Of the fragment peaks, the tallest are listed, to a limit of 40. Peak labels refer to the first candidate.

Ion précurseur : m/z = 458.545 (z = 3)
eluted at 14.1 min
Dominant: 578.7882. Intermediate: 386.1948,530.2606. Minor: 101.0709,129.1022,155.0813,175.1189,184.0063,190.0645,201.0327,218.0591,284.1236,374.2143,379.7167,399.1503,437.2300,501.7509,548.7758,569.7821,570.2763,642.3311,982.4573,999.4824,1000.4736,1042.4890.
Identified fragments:
175.12 → y1 +R
374.21 → y3 +AQ
379.72 → y6^2 +VER
437.23 → y7^2 +D
501.75 → y8^2 +E
530.26 → y9^2 +G
578.79 → y10^2 +P
386.19 → y10^3
218.06 → b2 +GC(cam)
642.33 → y5-NH3
1042.49 → y9-NH3
569.78 → y10-H2O^2
570.28 → y10-NH3^2
190.06 → a2
155.08 → int. PG
284.12 → int. PGE
399.15 → int. PGED
101.07 → imm Q
Possible peptides: {"GC(cam)PGEDVERAQR": "confident, 99%"}
Modifications: carbamidomethylation on C2; Calculated mass: 1372.6154 Da; Intensity explained: 92%; Bonds covered: 7 of 11; Order not shown by the fragments: G1-C2, V7-R9, A10-Q11

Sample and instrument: Sample details: run type: standard. Fragmented by HCD. Origin: chemical peptide synthesis.